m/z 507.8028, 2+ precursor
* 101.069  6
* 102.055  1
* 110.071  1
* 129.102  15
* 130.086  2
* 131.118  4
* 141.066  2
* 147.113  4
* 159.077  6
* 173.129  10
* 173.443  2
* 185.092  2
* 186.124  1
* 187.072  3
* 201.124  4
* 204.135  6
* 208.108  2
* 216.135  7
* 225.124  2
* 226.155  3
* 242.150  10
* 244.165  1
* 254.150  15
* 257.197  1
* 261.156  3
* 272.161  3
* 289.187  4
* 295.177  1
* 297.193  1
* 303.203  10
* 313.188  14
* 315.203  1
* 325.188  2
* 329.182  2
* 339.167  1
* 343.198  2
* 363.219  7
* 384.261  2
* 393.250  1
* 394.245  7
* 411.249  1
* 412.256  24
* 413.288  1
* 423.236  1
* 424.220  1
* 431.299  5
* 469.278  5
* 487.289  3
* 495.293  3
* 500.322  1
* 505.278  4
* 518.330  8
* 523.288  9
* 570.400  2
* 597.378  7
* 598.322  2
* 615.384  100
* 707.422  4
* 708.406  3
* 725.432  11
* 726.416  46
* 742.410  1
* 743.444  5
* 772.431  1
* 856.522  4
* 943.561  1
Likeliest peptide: ASIQPSKVGK 0.99
Monoisotopic mass: 1013.5869 Da; Precursor mass error: +4.0 ppm; Organism: Homo sapiens; Precursor neutral mass: 1013.591 Da
Peak annotations:
129.10 → y1-H2O
130.09 → y1-NH3
141.07 → b2-H2O
147.11 → y1
159.08 → b2
173.13 → internal-SI-CO
185.09 → internal-PS
186.12 → y2-H2O
201.12 → internal-SI
204.14 → y2
216.14 → internal-SK
242.15 → internal-IQ
244.17 → a3
254.15 → b3-H2O
272.16 → b3
295.18 → internal-PSK-H2O
297.19 → internal-SKV-H2O
303.20 → y3
313.19 → internal-PSK
315.20 → internal-SKV
329.18 → internal-SIQ
363.22 → y7-H2O^2
412.26 → internal-PSKV
413.29 → y4-H2O
431.30 → y4
469.28 → internal-PSKVG
500.32 → y5-H2O
518.33 → y5
597.38 → y6-H2O
615.38 → y6
725.43 → y7-H2O
726.42 → y7-NH3
743.44 → y7
856.52 → y8
943.56 → y9

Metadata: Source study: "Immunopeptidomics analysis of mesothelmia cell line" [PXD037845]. Sample species: Homo sapiens. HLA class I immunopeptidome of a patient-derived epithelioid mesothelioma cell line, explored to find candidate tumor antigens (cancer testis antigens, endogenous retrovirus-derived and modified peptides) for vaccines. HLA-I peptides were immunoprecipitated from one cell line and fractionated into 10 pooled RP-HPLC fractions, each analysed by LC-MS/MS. Enzyme: none (no digestion step). Which instrument? Orbitrap Fusion.